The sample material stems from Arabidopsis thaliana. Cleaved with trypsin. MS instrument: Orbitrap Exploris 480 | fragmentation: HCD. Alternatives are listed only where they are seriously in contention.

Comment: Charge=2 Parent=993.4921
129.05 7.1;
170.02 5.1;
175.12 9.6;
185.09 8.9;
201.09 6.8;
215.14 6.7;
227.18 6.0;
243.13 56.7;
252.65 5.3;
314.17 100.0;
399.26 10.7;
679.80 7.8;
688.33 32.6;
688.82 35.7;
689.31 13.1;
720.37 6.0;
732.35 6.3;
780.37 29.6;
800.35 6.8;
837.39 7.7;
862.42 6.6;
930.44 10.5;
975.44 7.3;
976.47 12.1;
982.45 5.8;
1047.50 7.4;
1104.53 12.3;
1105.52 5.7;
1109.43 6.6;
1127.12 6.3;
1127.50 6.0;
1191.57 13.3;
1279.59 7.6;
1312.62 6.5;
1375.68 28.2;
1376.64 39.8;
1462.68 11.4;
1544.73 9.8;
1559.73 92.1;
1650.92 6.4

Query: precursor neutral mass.
1984.970 Da [(m/z − 1.00728) × 2].

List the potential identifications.
IEALPSPSSGANTESEIQR (99%)

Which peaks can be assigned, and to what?
175.12 y1; 185.09 internal-PS; 201.09 internal-EA; 215.14 a2; 243.13 b2; 314.17 b3; 679.80 y13-NH3^2; 688.33 y13^2; 780.37 y15^2; 862.42 y7; 976.47 y8; 1047.50 y9; 1104.53 y10; 1191.57 y11; 1462.68 y14; 1559.73 y15